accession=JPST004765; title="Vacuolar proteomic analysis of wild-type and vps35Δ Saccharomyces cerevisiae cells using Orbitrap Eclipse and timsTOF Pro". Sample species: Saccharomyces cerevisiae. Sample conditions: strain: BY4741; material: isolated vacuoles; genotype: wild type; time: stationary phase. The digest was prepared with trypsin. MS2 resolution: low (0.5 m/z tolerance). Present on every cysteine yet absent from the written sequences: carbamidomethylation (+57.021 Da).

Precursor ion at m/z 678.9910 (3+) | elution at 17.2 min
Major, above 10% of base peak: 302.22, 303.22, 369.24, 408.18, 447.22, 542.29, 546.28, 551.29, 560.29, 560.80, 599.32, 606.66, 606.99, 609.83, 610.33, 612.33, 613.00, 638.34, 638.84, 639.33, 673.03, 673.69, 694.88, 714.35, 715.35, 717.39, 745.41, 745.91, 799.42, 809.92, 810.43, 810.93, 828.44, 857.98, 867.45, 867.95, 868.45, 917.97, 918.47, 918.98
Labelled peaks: 302.22 = b3; 369.24 = y3; 546.28 = b5; 560.29 = y9^2; 599.32 = y5; 609.83 = y10^2; 638.34 = y11^2; 673.03 = prec-18^3; 694.88 = y12^2; 714.35 = y6; 715.35 = y6 isotope; 745.41 = y13^2; 799.42 = b8-18; 809.92 = y14^2; 867.45 = y15^2; 917.97 = y16^2
Shortlist: {"SITDETLGVEYLDTEHGR": "confident"}
Formula: C86H135N23O34
Monoisotopic mass: 2033.9542 Da
Error: -1.5 ppm
Share of listed intensity explained: 49%
Cleavages seen: 11 of 17
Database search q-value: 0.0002
Protein match: Alpha-mannosidase (AMS1, P22855)
Position in protein: 727-744
Precursor neutral mass: 2033.951 Da
Specificity: one end was not made by the enzyme